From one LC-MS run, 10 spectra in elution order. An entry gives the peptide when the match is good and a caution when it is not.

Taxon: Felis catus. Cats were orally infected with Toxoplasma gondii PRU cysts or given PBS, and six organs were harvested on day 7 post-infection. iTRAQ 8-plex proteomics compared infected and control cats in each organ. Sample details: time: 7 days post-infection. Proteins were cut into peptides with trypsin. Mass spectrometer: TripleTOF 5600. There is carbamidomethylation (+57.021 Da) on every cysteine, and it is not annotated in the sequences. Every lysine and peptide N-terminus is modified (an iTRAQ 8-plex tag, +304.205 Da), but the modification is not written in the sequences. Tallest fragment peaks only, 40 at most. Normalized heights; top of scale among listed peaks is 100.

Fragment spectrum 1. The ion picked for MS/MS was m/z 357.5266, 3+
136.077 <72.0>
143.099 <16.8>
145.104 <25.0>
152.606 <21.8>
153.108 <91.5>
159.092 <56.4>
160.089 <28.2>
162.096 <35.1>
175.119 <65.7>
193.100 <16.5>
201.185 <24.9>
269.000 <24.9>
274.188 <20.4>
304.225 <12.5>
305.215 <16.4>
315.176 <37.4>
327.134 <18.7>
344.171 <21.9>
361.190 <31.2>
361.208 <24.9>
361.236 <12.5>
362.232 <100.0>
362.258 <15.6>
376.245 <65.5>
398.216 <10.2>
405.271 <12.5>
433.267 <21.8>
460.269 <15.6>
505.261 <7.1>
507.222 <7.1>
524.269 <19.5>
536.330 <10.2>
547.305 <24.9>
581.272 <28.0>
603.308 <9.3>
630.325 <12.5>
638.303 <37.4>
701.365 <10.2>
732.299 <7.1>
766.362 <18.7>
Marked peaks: imm. Y = 136.08; imm. W = 159.09; y1 = 175.12; y2-NH3 = 344.17; y2 = 361.19; b1 = 362.23; a2 = 405.27; b2 = 433.27; y3-NH3 = 507.22; y3 = 524.27; b4 = 547.31; y4 = 581.27; y5 = 638.30
Best candidate: GAGGYWR [probable]

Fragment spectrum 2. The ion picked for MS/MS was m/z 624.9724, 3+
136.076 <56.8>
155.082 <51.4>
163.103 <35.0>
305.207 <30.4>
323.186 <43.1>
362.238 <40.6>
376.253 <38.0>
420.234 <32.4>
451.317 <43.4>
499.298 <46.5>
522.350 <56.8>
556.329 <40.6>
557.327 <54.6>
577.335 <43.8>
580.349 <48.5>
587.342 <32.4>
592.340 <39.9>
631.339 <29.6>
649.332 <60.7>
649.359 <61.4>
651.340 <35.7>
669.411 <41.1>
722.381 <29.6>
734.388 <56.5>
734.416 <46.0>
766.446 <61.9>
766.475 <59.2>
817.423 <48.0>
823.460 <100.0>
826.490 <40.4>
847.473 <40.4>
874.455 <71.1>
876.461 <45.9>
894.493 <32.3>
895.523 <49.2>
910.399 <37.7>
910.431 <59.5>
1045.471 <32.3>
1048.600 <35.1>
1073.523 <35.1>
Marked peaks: imm. Y = 136.08; b1 = 420.23; y1 = 451.32; y2 = 522.35; b6 = 910.43
Best candidate: DNSTMGYM[+15.9949]MAK [possible]; else DNSTMGYMM[+15.9949]AK [possible]

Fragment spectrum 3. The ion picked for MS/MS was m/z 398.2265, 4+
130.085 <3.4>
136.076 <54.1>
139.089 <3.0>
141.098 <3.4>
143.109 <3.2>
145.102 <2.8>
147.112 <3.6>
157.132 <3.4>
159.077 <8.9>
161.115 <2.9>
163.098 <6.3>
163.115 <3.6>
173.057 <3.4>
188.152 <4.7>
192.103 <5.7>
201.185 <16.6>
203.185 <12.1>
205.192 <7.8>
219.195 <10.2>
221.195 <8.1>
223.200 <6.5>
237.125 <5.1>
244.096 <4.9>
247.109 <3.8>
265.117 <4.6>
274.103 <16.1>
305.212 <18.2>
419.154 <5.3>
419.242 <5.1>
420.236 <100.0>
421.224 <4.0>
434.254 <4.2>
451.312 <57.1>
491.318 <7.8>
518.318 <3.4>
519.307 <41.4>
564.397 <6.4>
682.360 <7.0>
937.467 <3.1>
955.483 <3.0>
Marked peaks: imm. Y = 136.08; internal-TG = 159.08; internal-YT = 265.12; internal-TGD = 274.10; tag ion = 305.21; b1 = 420.24; y1 = 451.31; a2 = 491.32; b2 = 519.31; y2 = 564.40; b3 = 682.36; b6-H2O = 937.47; b6 = 955.48
Best candidate: DVYTGDALK [confident]

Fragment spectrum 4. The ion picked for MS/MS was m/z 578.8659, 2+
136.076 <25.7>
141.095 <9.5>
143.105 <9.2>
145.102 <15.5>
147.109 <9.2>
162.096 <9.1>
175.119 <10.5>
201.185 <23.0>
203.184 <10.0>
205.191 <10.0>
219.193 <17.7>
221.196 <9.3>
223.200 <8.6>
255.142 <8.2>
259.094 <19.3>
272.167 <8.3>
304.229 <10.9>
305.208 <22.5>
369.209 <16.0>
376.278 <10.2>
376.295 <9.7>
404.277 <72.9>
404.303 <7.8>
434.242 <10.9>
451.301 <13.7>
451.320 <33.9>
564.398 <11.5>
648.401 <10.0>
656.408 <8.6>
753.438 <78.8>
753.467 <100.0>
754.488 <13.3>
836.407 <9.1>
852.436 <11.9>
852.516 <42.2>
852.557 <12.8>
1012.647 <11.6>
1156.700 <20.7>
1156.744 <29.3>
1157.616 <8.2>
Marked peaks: y1 = 175.12; y2-NH3 = 255.14; y2 = 272.17; b1 = 404.28; y6 = 656.41; y7 = 753.47; b5-H2O = 754.49
Best candidate: VPGTLLPR [probable]

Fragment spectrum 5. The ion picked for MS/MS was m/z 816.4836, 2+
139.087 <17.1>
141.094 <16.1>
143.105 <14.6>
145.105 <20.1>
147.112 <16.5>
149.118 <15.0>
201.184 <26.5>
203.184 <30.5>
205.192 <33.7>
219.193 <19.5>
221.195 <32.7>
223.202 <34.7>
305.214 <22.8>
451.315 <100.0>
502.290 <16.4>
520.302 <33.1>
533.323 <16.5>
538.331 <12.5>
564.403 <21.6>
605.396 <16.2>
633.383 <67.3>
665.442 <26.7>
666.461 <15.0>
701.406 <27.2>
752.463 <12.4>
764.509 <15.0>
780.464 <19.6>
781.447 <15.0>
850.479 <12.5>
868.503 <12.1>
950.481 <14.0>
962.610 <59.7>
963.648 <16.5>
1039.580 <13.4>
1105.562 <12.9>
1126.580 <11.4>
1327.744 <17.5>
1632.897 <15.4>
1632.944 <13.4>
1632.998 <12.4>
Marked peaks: tag ion = 305.21; y1 = 451.32; b2 = 533.32
Best candidate: IDVTVSVYK [possible]; else LDYRDITK [unlikely]

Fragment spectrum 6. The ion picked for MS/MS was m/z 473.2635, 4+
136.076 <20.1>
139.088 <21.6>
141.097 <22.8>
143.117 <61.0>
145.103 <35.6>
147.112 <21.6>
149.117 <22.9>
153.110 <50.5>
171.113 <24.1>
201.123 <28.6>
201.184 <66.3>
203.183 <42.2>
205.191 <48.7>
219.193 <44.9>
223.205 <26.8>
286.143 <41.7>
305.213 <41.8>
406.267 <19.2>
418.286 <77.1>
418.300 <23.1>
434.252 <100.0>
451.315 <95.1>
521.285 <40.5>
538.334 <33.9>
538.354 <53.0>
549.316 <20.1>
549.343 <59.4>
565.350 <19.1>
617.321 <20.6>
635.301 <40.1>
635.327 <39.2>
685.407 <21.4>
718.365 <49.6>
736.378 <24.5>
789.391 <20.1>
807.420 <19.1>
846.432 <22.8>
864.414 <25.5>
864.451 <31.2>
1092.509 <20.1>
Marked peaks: tag ion = 305.21; a1 = 406.27; b1 = 434.25; y1 = 451.32; b2 = 521.29; y2 = 538.35; b3-H2O = 617.32; b3 = 635.33; y3 = 685.41; b4-H2O = 718.37; b4 = 736.38; b5-H2O = 789.39; b5 = 807.42; b6-H2O = 846.43; b6 = 864.45
Best candidate: ESNTAGIDIFSK [confident]

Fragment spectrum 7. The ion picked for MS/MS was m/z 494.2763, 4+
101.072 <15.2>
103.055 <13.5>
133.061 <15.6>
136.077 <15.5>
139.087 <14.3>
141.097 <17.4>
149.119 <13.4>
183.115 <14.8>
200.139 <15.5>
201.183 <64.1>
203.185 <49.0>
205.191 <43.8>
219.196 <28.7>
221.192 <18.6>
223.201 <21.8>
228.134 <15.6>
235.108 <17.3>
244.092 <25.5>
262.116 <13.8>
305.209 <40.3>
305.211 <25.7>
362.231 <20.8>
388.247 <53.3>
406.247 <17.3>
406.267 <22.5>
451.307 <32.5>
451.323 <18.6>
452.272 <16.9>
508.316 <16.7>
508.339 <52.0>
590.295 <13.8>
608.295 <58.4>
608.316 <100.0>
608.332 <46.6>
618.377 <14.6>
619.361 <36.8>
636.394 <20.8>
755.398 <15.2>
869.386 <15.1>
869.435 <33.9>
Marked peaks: imm. Q = 101.07; b1 = 406.27; y1 = 451.32; y2 = 508.34; b3 = 608.32; y3-NH3 = 619.36; y3 = 636.39; b4 = 755.40; b5 = 869.44
Best candidate: TSDFNLDQLQGK [probable]

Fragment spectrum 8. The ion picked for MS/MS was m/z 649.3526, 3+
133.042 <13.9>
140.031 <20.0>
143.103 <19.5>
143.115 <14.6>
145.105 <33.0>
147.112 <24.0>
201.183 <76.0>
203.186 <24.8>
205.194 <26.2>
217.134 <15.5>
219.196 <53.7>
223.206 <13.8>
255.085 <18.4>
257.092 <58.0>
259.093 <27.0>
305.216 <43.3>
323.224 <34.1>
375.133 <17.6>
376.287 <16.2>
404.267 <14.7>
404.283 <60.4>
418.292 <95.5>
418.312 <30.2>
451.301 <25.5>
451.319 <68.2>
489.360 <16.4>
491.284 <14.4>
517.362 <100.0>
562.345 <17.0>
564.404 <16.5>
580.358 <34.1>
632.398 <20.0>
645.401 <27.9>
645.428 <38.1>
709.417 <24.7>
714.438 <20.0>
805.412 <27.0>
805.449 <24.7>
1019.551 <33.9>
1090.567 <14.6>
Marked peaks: imm. C(cam) = 133.04; internal-CVD = 375.13; b1 = 418.29; y1 = 451.32; a2 = 489.36; b2 = 517.36; y2-H2O = 562.35; y2 = 580.36; b3 = 645.43; y3 = 709.42; b4 = 805.45; b6 = 1019.55; b7 = 1090.57
Best candidate: LVQCVDAFEEK [confident]

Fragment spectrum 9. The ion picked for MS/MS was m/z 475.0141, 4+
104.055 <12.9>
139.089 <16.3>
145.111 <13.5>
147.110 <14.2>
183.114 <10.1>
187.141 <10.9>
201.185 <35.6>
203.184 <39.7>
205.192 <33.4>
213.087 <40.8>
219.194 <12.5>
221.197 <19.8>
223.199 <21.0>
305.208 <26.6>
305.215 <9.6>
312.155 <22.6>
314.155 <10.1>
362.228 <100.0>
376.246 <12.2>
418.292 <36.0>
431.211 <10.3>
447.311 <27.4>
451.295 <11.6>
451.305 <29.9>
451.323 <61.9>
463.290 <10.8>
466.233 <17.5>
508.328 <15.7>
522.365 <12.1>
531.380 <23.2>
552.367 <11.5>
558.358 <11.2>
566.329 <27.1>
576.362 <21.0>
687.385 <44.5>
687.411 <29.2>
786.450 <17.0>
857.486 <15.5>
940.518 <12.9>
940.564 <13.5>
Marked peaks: imm. M = 104.06; tag ion = 305.22; internal-PDV = 312.16; b1 = 362.23; y1 = 451.32; b4 = 687.39
Best candidate: GLPDVATIMEDK [possible]

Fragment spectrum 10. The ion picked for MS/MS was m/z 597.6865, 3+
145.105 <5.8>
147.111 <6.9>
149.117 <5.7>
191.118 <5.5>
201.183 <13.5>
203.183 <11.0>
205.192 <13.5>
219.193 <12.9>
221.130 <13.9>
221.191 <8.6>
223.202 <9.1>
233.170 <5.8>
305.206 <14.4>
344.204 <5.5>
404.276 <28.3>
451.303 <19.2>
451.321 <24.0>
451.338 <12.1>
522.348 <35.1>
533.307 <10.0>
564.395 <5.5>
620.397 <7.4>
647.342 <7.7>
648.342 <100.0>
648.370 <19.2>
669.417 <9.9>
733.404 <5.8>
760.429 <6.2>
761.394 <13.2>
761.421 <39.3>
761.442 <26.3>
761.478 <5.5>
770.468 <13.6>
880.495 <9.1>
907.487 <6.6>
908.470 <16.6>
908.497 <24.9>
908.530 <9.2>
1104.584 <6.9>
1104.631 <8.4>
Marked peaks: b1 = 404.28; y1 = 451.32; y2 = 522.35; b3 = 648.34; y3 = 669.42; b4 = 761.44; y4 = 770.47; a5 = 880.50; b5 = 908.50; b7-H2O = 1104.63
Best candidate: VEDLFLTFAK [confident]